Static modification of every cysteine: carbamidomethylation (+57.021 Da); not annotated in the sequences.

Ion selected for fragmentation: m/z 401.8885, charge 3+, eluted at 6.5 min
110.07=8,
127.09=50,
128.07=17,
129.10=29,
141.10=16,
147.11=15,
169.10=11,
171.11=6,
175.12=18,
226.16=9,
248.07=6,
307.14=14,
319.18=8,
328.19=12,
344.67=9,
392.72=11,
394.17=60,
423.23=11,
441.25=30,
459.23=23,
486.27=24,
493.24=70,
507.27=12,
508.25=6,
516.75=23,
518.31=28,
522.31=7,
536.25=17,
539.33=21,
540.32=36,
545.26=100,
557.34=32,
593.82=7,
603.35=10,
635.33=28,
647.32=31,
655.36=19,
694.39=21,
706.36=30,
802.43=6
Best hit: KPGASVK(carb)VSCK - high, 90%
Modifications: carbamylation on K7; Chemical formula: C50H90N16O16S; Monoisotopic mass: 1202.6441 Da; Precursor error: -0.4 ppm; Backbone bonds with an ion: 7 of 10; Observed mass: 1202.644 Da
Interpreted peaks:
147.11 y1
307.14 y2
394.17 y3
493.24 y4
226.16 b2
441.25 b5
540.32 b6
129.10 y1-18
647.32 y5-17
169.10 b4-17^2
423.23 b5-18
522.31 b6-18
694.39 b7-17

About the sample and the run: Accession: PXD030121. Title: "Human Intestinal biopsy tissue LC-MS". The sample analysed here came from Homo sapiens. Conditions of this sample: material: colon biopsy tissue; clinical group: severe ulcerative colitis; treatment: none (no infliximab history). Protease for the digest: trypsin. Instrument = Orbitrap Exploris 480; fragmentation = HCD.